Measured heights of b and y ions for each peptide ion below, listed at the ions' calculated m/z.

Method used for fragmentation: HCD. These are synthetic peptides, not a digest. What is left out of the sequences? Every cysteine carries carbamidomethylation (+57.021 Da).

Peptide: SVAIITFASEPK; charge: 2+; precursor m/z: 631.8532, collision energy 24
147.113|7% [y1]
187.108|36% [b2]
244.166|14% [y2]
258.145|64% [b3]
371.229|36% [b4]
373.208|7% [y3]
446.742|5% [y8^2]
460.240|7% [y4]
484.313|16% [b5]
531.277|16% [y5]
538.803|5% [y10^2]
678.346|25% [y6]
779.393|73% [y7]
890.498|5% [b9]
892.477|100% [y8]
1005.562|32% [y9]
1076.599|73% [y10]

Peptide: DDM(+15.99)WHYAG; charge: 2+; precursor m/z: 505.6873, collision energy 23
147.076|36% [y2]
231.061|46% [b2]
310.140|17% [y3]
351.121|5% [b5^2]
378.097|56% [b3]
390.660|56% [y6^2]
432.653|49% [b6^2]
447.199|41% [y4]
448.174|32% [y7^2]
468.171|100% [b7^2]
564.176|2% [b4]
633.278|80% [y5]
701.235|25% [b5]
780.313|48% [y6]
864.298|28% [b6]
895.340|4% [y7]
935.335|4% [b7]

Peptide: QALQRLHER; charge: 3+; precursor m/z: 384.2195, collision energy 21
175.119|21% [y1]
200.103|6% [b2]
221.114|2% [y3^2]
304.162|10% [y2]
313.187|2% [b3]
355.706|23% [y5^2]
419.736|36% [y6^2]
441.220|12% [y3]
476.278|100% [y7^2]
488.770|8% [b8^2]
511.796|50% [y8^2]
554.305|7% [y4]

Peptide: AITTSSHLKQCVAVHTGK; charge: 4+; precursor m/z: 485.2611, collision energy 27
147.113|2% [y1]
185.128|11% [b2]
204.134|1% [y2]
286.176|1% [b3]
305.182|2% [y3]
442.241|3% [y4]
488.930|1% [y13^3]
517.940|8% [y14^3]
541.309|2% [y5]
551.623|14% [y15^3]
564.303|2% [y10^2]
585.305|100% [y16^3]
612.346|7% [y6]
620.845|3% [y11^2]
623.000|3% [y17^3]
689.375|3% [y12^2]
711.415|2% [y7]
732.891|3% [y13^2]
776.407|12% [y14^2]
826.930|2% [y15^2]
871.445|2% [y8]

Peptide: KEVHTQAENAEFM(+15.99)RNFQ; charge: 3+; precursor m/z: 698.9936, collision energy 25
147.076|100% [y1]
294.145|21% [y2]
357.213|14% [b3]
362.193|7% [b6^2]
397.711|14% [b7^2]
429.700|36% [y6^2]
462.233|50% [b8^2]
494.272|14% [b4]
519.254|64% [b9^2]
554.773|86% [b10^2]
564.289|21% [y4]
595.320|14% [b5]
619.294|100% [b11^2]
692.828|14% [b12^2]
711.324|36% [y5]
766.346|14% [b13^2]
858.393|79% [y6]
869.884|14% [y14^2]
901.418|43% [b15^2]
923.458|29% [b8]
974.952|71% [b16^2]
987.435|43% [y7]
1058.472|14% [y8]
1108.538|14% [b10]
1172.515|7% [y9]

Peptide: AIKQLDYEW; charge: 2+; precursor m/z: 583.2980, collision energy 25
185.128|14% [b2]
205.097|100% [y1]
313.223|3% [b3]
334.140|13% [y2]
335.200|1% [b6^2]
416.732|3% [b7^2]
441.282|7% [b4]
481.253|6% [b8^2]
497.203|6% [y3]
547.779|1% [y8^2]
554.366|20% [b5]
612.230|4% [y4]
669.393|24% [b6]
725.314|1% [y5]
832.456|22% [b7]
853.373|3% [y6]
961.499|62% [b8]
981.468|35% [y7]

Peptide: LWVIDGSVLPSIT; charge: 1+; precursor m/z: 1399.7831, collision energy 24
399.239|5% [b3]
417.234|25% [y4]
512.323|5% [b4]
530.318|19% [y5]
627.350|10% [b5]
684.372|9% [b6]
771.404|23% [b7]
870.472|62% [b8]
983.556|100% [b9]
1280.725|92% [b12]

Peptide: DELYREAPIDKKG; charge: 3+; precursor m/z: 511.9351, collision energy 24
166.618|2% [y3^2]
204.134|7% [y2]
245.077|56% [b2]
329.200|62% [y6^2]
332.229|14% [y3]
339.166|1% [b5^2]
358.161|9% [b3]
364.719|14% [y7^2]
403.688|14% [b6^2]
439.206|18% [b7^2]
447.256|11% [y4]
487.733|6% [b8^2]
507.291|9% [y9^2]
560.340|10% [y5]
588.822|50% [y10^2]
601.788|1% [b10^2]
645.364|100% [y11^2]
657.393|49% [y6]
677.325|2% [b5]
709.886|2% [y12^2]
728.430|1% [y7]
806.368|13% [b6]
877.405|21% [b7]

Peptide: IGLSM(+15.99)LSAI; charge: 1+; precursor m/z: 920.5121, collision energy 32
132.102|3% [y1]
171.113|12% [b2]
203.139|8% [y2]
284.197|25% [b3]
290.171|8% [y3]
371.229|23% [b4]
403.255|10% [y4]
518.264|100% [b5]
550.291|7% [y5]
631.348|14% [b6]
718.380|10% [b7]
789.417|17% [b8]
807.428|6% [y8]

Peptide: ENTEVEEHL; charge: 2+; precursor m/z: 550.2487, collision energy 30
132.102|13% [y1]
244.093|18% [b2]
269.161|50% [y2]
345.140|7% [b3]
398.203|38% [y3]
527.246|72% [y4]
626.314|100% [y5]
755.357|42% [y6]
856.405|43% [y7]